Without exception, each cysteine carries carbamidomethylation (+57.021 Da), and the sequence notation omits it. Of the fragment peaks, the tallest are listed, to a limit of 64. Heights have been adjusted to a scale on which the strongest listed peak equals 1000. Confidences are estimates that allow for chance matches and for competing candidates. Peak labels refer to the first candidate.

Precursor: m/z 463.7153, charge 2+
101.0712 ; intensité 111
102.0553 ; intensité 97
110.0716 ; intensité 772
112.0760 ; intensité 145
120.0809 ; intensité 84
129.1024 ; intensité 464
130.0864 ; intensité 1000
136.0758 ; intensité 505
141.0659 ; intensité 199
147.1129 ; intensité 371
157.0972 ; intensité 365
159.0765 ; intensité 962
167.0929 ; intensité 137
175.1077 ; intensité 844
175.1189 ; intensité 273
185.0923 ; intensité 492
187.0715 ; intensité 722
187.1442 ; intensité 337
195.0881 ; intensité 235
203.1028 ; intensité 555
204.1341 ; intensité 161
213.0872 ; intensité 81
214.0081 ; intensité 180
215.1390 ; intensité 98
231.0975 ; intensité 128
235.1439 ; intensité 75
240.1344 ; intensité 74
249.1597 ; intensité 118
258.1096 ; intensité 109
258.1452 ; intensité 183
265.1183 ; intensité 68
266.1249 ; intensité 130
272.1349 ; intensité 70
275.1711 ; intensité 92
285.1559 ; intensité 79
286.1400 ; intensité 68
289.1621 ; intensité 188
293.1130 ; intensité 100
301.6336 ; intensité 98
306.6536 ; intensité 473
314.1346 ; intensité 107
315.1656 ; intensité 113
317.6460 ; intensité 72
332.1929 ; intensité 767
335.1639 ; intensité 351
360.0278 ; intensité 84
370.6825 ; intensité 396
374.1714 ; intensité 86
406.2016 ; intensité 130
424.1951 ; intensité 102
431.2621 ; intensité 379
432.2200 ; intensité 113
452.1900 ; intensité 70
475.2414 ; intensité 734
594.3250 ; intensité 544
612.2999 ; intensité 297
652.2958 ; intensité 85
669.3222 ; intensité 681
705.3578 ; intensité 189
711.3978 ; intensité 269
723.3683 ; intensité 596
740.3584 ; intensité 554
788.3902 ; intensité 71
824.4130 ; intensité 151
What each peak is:
y1	175.1189
y2	289.1621
y3	475.2414
y4	612.2999
y4(2+)	306.6536
y5	669.3222
y5(2+)	335.1639
y6	740.3584
y6(2+)	370.6825
y7(2+)	406.2016
b2	187.0715
b3	258.1096
b5	452.1900
y2-NH3	272.1349
y5-NH3	652.2958
a2	159.0765
a5	424.1951
int(AGH)	266.1249
immonium H	110.0716
Proposed peptides:
* DAAGHWNR - 99%
Molecular formula: C39H55N15O12 | Monoisotopic mass: 925.4155 Da | Share of listed intensity explained: 39%

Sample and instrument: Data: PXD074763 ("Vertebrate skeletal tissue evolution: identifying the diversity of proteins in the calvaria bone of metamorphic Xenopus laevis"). Species of origin: Xenopus laevis. Sample details: material: calvaria bone (frontoparietal); time: stage NF60 (metamorphic tadpole). The digesting enzyme was trypsin. Acquisition details: instrument Q Exactive HF-X, fragmentation HCD.